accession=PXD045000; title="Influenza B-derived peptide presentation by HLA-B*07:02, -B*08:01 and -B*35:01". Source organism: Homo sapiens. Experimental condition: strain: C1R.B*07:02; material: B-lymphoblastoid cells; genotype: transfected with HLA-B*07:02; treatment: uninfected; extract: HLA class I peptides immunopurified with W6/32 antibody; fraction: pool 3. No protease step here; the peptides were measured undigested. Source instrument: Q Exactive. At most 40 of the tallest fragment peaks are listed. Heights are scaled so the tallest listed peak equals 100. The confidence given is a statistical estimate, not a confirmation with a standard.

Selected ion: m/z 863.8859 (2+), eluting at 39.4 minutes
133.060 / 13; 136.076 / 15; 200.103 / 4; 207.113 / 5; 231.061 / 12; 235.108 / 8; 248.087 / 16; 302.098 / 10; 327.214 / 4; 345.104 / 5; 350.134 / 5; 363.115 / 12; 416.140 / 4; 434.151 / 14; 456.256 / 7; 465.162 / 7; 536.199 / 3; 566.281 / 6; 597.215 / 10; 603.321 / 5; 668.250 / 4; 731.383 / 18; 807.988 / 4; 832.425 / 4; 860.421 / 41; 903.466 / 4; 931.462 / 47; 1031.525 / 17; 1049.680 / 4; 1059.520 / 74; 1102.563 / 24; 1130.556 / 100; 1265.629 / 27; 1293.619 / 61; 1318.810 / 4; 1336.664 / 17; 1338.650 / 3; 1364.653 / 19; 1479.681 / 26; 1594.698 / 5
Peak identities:
ion	m/z
y1 +N	133.06
y2 +D	248.09
y3 +D	363.12
y4 +A	434.15
y5 +Y	597.22
y6 +A	668.25
b3 +RAV	327.21
b4 +E	456.26
b5 +F	603.32
b6 +Q	731.38
b7 +E	860.42
b8 +A	931.46
b9 +Q	1059.52
b10 +A	1130.56
b11 +Y	1293.62
b12 +A	1364.65
b13 +D	1479.68
b14 +D	1594.70
y2-NH3	231.06
y3-H2O	345.10
y4-H2O	416.14
a7	832.43
a8	903.47
a9	1031.53
a10	1102.56
a11	1265.63
a12	1336.66
int AQ	200.10
int AY-CO	207.11
int AY	235.11
int ADD	302.10
int YAD	350.13
int YADD	465.16
imm. Y	136.08
Putative peptide: RAVEFQEAQAYADDN
ID confidence: 0.99
Mods: none | Formula: C73H107N21O28 | Theoretical neutral mass: 1725.7594 Da | Matched intensity: 96% | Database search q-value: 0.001 | Taxon: Homo sapiens | Observed mass: 1725.757 Da | Order not shown by the fragments: R1-V3